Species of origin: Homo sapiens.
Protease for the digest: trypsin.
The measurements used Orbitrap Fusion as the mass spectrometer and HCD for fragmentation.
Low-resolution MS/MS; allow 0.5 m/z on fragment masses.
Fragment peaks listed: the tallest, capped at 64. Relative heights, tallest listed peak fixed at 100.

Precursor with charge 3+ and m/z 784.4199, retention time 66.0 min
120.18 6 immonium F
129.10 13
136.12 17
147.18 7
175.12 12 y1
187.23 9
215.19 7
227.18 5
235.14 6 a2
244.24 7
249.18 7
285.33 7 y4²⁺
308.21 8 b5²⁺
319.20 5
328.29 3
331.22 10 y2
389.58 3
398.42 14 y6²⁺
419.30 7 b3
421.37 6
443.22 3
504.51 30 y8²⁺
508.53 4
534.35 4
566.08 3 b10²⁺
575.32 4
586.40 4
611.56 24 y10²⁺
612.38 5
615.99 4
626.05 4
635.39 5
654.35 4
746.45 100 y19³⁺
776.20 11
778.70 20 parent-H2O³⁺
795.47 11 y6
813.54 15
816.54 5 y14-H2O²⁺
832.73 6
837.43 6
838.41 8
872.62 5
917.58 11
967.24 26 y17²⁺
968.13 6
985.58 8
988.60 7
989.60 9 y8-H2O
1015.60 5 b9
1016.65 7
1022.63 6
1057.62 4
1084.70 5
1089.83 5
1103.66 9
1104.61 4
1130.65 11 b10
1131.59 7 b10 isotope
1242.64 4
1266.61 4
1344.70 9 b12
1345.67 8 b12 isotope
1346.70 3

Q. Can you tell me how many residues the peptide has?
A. Residues: 20.

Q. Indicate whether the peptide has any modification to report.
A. Negative.

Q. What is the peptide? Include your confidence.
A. DFRPVSSIIDVDLVPETHRR 0.99

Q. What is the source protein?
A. Partitioning defective 6 homolog gamma (PARD6G, Q9BYG4), residues 139 to 158.

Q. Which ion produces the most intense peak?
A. It is y19³⁺ at m/z 746.45: the last 19 residues (FRPVSSIIDVDLVPETHRR), charge 3+.

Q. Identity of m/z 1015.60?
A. That's b9 at m/z 1015.60, in other words the first 9 residues (DFRPVSSII), charge 1+.

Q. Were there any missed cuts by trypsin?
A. 1 left uncut: after R19.